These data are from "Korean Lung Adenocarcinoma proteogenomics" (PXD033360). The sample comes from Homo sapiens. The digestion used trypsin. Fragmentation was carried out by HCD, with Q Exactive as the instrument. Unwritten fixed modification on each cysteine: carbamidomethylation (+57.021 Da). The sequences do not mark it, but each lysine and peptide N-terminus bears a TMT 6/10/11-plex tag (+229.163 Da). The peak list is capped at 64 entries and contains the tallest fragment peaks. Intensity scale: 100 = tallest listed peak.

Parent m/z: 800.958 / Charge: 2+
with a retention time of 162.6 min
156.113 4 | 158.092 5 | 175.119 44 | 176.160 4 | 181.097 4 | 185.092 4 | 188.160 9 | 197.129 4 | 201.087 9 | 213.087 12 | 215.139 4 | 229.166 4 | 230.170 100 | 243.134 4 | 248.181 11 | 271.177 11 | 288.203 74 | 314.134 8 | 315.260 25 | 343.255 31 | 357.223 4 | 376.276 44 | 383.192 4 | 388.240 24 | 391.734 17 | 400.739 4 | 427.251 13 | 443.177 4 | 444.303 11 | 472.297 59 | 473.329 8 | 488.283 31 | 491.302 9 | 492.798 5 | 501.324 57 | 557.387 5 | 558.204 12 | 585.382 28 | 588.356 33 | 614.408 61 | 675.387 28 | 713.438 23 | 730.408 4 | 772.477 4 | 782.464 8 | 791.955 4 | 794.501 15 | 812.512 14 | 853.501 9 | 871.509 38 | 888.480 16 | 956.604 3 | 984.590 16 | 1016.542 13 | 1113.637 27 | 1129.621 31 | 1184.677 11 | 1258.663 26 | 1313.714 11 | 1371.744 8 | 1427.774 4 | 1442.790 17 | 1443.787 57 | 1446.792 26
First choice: LELQSALEAEIR (99%)
Modified residues: only the fixed ones
Fragment annotation: y1-NH3 = 158.092, y1 = 175.119, internal EA = 201.087, internal EL-CO = 215.139, whole tag = 230.170, internal EL = 243.134, y2-NH3 = 271.177, y2 = 288.203, a1 = 315.260, b1 = 343.255, a2 = 444.303, b2 = 472.297, y4 = 488.283, a3 = 557.387, b3 = 585.382, b4 = 713.438, y6 = 730.408, b5-H2O = 782.464, p-H2O²⁺ = 791.955, b6-H2O = 853.501, b6 = 871.509, y8 = 888.480, a7 = 956.604, b7 = 984.590, y9 = 1016.542, b8 = 1113.637, y10 = 1129.621, b9 = 1184.677, y11 = 1258.663, b10 = 1313.714